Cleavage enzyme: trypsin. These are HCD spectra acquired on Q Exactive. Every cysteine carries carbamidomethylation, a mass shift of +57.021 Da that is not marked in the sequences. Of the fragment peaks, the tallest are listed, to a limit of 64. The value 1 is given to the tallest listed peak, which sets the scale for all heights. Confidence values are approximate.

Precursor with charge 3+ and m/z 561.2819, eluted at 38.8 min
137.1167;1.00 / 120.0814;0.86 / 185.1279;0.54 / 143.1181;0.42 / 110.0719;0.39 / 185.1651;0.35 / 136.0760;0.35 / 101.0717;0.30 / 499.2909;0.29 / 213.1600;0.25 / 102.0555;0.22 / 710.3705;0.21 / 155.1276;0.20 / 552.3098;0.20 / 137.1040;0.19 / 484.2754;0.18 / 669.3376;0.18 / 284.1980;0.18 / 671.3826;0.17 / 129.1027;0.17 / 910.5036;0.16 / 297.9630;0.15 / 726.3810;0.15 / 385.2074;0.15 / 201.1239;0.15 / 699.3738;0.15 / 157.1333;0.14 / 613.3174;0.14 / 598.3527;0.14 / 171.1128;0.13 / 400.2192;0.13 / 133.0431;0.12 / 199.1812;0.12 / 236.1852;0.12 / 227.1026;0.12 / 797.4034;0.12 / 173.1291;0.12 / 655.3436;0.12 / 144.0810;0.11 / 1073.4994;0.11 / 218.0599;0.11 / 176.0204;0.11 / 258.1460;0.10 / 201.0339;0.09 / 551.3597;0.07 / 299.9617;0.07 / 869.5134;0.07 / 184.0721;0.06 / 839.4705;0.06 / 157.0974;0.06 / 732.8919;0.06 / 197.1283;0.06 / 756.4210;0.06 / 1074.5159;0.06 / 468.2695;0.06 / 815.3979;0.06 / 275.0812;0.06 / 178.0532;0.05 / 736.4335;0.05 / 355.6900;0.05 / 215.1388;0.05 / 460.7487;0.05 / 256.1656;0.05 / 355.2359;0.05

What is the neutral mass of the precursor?
In daltons, 1680.824, from (m/z − 1.00728) × 3.

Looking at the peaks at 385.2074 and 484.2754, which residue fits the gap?
Observed 99.0680, residue mass 99.0684, matched to valine (V).

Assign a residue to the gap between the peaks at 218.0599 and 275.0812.
Observed 57.0213, residue mass 57.0215, matched to glycine (G).

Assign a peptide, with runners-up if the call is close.
GCGVVK(+8)FESPEVAER(+10) (confident, 99%)

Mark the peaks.
F immonium = 120.08, y1 = 185.13, E immonium = 102.06, y6 = 710.37, y4 = 484.28, y3 = 385.21, y5 = 613.32, C(cam) immonium = 133.04, y7 = 797.40, b2 = 218.06, y13^2 = 732.89, b3 = 275.08, y6^2 = 355.69, internal GVV = 256.17

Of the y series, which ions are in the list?
y1, y3, y4, y5, y6, y7 and y13.

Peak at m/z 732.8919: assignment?
The m/z 732.8919 peak is y13^2, meaning the last 13 residues (GVVKFESPEVAER), charge 2+.

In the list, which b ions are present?
b2 and b3.

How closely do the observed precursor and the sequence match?
Taking 561.2826 as the calculated m/z, the error equals -1.3 ppm.